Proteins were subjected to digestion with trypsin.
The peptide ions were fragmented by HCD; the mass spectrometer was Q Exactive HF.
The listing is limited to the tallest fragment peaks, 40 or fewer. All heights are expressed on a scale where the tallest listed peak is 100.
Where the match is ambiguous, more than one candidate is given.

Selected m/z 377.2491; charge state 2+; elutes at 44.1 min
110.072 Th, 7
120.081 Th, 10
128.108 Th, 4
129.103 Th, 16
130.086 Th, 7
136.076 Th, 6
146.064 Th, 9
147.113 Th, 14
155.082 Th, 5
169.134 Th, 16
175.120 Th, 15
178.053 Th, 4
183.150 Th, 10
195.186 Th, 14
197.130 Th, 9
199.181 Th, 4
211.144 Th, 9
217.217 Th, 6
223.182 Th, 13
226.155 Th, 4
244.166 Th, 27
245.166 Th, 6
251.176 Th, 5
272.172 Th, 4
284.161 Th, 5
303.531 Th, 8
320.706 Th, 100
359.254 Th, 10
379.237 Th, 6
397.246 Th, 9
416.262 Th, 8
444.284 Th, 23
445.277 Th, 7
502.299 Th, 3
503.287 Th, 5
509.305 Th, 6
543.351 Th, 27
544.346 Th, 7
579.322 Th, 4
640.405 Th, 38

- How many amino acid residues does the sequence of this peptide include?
  7 residues long.

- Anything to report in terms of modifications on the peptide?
  None to report.

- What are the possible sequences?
  LPVSLPK, confident

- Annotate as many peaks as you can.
  129.103 [y1-H2O]; 130.086 [y1-NH3]; 147.113 [y1]; 169.134 [int PV-CO]; 183.150 [a2]; 197.130 [int PV]; 211.144 [b2]; 226.155 [y2-H2O]; 244.166 [y2]; 284.161 [int PVS]; 320.706 [y6++]; 379.237 [b4-H2O]; 397.246 [b4]; 444.284 [y4]; 543.351 [y5]; 640.405 [y6]

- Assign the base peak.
  m/z 320.706 is y6++: the last 6 residues (PVSLPK), charge 2+.

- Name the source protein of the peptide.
  Putative Zn-dependent peptidase (DFP98_103318, A0A3D9KLM5, Cohnella phaseoli), residues 251 to 257; the same sequence is also encoded elsewhere (other genes: 1).

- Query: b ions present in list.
  b2 and b4.

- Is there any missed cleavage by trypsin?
  Zero missed sites.